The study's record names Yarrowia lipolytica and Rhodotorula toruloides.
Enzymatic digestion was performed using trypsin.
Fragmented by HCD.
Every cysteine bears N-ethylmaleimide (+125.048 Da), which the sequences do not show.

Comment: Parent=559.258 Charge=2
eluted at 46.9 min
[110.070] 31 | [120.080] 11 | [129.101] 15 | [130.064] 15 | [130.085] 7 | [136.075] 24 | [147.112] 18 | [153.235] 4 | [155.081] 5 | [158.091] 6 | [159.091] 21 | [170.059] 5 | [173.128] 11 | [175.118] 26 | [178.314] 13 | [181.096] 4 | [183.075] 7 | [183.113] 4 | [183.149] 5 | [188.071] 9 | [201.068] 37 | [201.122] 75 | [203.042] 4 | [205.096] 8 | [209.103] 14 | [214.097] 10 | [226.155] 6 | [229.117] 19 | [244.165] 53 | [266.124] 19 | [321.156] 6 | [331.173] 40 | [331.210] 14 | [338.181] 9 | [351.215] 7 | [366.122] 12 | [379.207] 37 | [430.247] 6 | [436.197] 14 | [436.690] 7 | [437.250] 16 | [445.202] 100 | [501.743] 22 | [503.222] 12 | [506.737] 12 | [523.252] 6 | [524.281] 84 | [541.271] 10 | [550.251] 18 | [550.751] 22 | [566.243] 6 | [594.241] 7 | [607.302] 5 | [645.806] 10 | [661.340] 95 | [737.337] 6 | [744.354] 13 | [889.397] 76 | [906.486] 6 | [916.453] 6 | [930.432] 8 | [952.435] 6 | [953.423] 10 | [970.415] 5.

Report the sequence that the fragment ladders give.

The neutral mass is 1116.501 Da for the 2+ precursor at m/z 559.258.

The y series is read from the C-terminus and starts from water plus a proton (19.018):
y1 175.118: +156.100 = R
y2 338.181: +163.063 = Y
y3 437.250: +99.069 = V
y4 524.281: +87.031 = S
y5 661.340: +137.059 = H
y6 889.397: +228.057 = C(+125.05)
Last y ion to MH+: 228.11 = tentatively D + L/I, or E + V, or M + P, order unknown

Combined: (228.11 Da)CHSVYR. These steps give only the mass of each gap.

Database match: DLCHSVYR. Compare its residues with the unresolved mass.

Gap 228.11 -> DL (228.111)
The peptide's calculated mass is 1116.502 Da.

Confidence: 99%
Peak labels:
- 110.070: immonium H
- 136.075: immonium Y
- 158.091: y1-NH3
- 175.118: y1
- 201.122: a2
- 229.117: b2
- 321.156: y2-NH3
- 331.173: y5++
- 338.181: y2
- 366.122: int(CH)
- 436.197: y6-H2O++
- 436.690: y6-NH3++
- 437.250: y3
- 445.202: y6++
- 501.743: y7++
- 524.281: y4
- 550.251: parent-H2O++
- 550.751: parent-H2O++ isotope
- 661.340: y5
- 889.397: y6